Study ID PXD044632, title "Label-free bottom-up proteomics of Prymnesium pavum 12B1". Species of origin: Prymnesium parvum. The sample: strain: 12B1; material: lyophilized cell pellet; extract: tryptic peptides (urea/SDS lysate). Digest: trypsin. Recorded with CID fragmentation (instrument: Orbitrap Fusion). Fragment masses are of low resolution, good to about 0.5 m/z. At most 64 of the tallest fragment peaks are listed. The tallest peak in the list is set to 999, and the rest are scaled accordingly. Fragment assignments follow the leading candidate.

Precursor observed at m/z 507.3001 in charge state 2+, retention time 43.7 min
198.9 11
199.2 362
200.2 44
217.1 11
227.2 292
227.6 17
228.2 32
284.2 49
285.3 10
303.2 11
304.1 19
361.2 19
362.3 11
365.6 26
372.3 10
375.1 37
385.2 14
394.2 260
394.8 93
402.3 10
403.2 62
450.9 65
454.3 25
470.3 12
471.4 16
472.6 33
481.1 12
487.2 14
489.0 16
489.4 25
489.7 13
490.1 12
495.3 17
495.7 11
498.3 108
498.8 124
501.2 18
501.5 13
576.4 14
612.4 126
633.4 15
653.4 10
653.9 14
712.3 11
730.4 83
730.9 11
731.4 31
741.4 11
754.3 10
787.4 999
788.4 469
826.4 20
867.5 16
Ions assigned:
mz,ion
730.4,y7
365.6,y7++
787.4,y8
394.2,y8++
450.9,y9++
227.2,b2
284.2,b3
199.2,a2
498.3,p-H2O++
788.4,y8 13C
Proposed sequence: IIGPQGSTLK
Posterior probability: 50%
Next best: LIGPQGSTLK (50%)
Measured neutral mass: 1012.586 Da